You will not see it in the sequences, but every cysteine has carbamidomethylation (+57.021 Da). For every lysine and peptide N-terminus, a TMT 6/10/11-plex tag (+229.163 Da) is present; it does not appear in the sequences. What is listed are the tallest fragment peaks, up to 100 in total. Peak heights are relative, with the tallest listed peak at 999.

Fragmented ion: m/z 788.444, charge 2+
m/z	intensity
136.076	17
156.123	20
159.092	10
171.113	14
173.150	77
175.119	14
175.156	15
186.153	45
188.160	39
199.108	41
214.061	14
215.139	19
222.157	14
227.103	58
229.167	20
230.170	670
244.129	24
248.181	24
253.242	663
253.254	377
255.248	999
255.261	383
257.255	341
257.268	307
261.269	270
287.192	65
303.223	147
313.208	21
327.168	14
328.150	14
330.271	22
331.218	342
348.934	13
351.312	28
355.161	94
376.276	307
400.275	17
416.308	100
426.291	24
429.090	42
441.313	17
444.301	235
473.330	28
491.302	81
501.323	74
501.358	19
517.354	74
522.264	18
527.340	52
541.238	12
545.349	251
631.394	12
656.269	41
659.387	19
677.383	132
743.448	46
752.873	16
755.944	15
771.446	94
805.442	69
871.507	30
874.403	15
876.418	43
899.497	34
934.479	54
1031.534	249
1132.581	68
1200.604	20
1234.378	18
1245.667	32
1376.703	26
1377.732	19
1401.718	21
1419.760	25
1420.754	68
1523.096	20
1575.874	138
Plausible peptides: {"TLTPEQWDK": "99%"}
PTMs: only the fixed ones | Elemental formula: C66[13C]8H116N14[15N]2O21 | Calculated mass: 1574.8710 Da | Share of listed intensity explained: 43% | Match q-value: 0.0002
Peak labels:
  230.170 tag ion
  331.218 b1+
  376.276 y1+
  545.349 b3+
  1031.534 y6+
  444.301 b2+
  303.223 a1+
  1575.874 p+
  677.383 y3+
  416.308 a2+
  771.446 b5+
  355.161 internal PEQ
  491.302 y2+
  517.354 a3+
  805.442 y4+
  1132.581 y7+
  934.479 y5+
  527.340 b3-H2O+
  743.448 a5+
  656.269 internal PEQWD
  899.497 b6+
  1245.667 y8+
  871.507 a6+
  426.291 b2-H2O+
  1200.604 b8+
  328.150 internal TPE
  541.238 internal PEQW
  159.092 W immonium

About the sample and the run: Source species: Cyprinodon variegatus. Conditions of this sample: run type: fraction series; material: liver; sex: male; TMT mix: 5 ethinyl estradiol 100 ng/L pools and 5 solvent control (DMSO) pools; time: 7 days exposure. The digestion used trypsin. The instrument in this experiment was LTQ Orbitrap Elite.